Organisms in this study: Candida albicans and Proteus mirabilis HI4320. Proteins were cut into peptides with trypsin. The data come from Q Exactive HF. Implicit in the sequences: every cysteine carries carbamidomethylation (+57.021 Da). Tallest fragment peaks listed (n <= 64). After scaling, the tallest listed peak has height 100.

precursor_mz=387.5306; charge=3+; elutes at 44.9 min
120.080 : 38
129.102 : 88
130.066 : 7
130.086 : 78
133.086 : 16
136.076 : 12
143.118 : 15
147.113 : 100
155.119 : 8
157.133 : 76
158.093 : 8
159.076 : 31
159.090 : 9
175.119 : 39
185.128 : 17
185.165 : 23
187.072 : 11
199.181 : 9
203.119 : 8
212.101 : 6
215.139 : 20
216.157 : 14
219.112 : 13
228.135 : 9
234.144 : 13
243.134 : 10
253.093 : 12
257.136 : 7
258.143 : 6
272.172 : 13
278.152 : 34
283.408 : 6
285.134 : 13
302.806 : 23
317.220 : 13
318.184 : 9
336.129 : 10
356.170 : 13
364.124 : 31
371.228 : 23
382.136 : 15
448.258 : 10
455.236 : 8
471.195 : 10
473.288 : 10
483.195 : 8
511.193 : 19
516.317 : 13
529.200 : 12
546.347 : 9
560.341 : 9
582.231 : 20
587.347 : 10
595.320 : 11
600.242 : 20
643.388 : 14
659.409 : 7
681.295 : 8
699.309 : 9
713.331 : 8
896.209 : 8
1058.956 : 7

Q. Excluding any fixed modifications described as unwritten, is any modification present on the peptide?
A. None.

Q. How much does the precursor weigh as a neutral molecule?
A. In daltons, 1159.570, from (m/z − 1.00728) × 3.

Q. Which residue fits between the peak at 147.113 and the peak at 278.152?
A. Here the gap is 131.039, a match for methionine (M) with its residue mass of 131.040.

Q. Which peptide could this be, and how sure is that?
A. ALEDHFAVMK, secure

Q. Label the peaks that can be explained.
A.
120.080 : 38 Imm-F
129.102 : 88 y1-H2O
130.066 : 7 ?
130.086 : 78 y1-NH3
133.086 : 16 ?
136.076 : 12 ?
143.118 : 15 ?
147.113 : 100 y1
155.119 : 8 ?
157.133 : 76 a2
158.093 : 8 ?
159.076 : 31 ?
159.090 : 9 ?
175.119 : 39 ?
185.128 : 17 b2
185.165 : 23 ?
187.072 : 11 ?
199.181 : 9 ?
203.119 : 8 ?
212.101 : 6 ?
215.139 : 20 ?
216.157 : 14 ?
219.112 : 13 ?
228.135 : 9 ?
234.144 : 13 ?
243.134 : 10 ?
253.093 : 12 ?
257.136 : 7 ?
258.143 : 6 ?
272.172 : 13 ?
278.152 : 34 y2
283.408 : 6 ?
285.134 : 13 ?
302.806 : 23 ?
317.220 : 13 ?
318.184 : 9 ?
336.129 : 10 ?
356.170 : 13 internal HFA
364.124 : 31 internal EDH-H2O
371.228 : 23 ?
382.136 : 15 internal EDH
448.258 : 10 y4
455.236 : 8 internal HFAV
471.195 : 10 internal DHFA
473.288 : 10 ?
483.195 : 8 ?
511.193 : 19 ?
516.317 : 13 ?
529.200 : 12 internal EDHF
546.347 : 9 ?
560.341 : 9 ?
582.231 : 20 ?
587.347 : 10 ?
595.320 : 11 y5
600.242 : 20 ?
643.388 : 14 ?
659.409 : 7 ?
681.295 : 8 ?
699.309 : 9 ?
713.331 : 8 b6
896.209 : 8 ?
1058.956 : 7 ?

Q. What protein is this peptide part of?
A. Glucose-6-phosphate isomerase (pgi, B4EYR8, Proteus mirabilis), residues 14 to 23.